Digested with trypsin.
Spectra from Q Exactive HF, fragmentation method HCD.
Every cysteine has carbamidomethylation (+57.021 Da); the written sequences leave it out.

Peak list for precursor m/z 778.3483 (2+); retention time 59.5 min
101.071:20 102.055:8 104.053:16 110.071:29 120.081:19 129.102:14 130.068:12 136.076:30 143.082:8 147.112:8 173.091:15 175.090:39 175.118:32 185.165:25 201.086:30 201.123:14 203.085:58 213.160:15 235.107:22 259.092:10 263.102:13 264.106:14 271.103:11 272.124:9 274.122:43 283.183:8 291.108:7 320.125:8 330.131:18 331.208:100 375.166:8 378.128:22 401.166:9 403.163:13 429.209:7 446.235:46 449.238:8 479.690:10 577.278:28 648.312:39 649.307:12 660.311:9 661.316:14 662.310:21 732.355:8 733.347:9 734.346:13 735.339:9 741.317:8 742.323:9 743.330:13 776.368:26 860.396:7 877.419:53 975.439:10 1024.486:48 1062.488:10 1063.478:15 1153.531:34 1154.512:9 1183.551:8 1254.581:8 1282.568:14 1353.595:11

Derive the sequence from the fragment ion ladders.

A precursor at m/z 778.3483 with charge 2+ means a neutral mass of 1554.682 Da.

y series, reading in from the C-terminus, initial value water plus a proton (19.018):
y1 175.118: +156.100 = R
y(n) 331.208: +156.090 = possibly R, or G + V
y(n) 446.235: +115.027 = possibly D
y(n) 577.278: +131.043 = M
y(n) 648.312: +71.034 = A
y(n) 776.368: +128.056 = Q
y(n) 877.419: +101.051 = T
y(n) 1024.486: +147.067 = F
y(n) 1153.531: +129.045 = E
y(n) 1282.568: +129.037 = E
y(n) 1353.595: +71.027 = A
Last y -> MH+ (whole peptide): 202.09 = possibly A + M, or T + T

With a proton (1.007) as the starting point, the b ladder from the N-terminus reads:
b2 203.085: +202.078 = possibly A + M, or D + S, or T + T
b3 274.122: +71.037 = A
b4 403.163: +129.041 = E

From these steps alone: [202.078]AEEFTQAM[115.027][156.090]R.

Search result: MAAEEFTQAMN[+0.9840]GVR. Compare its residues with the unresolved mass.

Gap 202.078 -> MA (202.078)
Gap 115.027 -> N[+0.9840] (115.027)
Gap 156.090 -> GV (156.090)
Its calculated mass is 1554.681 Da, and the precursor gives 1554.682.

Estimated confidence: 0.99
What each peak is:
175.12,y1
331.21,y3
446.24,y4
577.28,y5
648.31,y6
776.37,y7
877.42,y8
1024.49,y9
1153.53,y10
1282.57,y11
1353.60,y12
203.09,b2
274.12,b3
403.16,b4
429.21,y4-NH3
860.40,y8-NH3
175.09,a2
375.17,a4
143.08,AA internal
173.09,AE-CO internal
201.09,AE internal
259.09,EE internal
272.12,AAE internal
330.13,AEE internal
401.17,AAEE internal
101.07,immonium Q
102.06,immonium E
104.05,immonium M
120.08,immonium F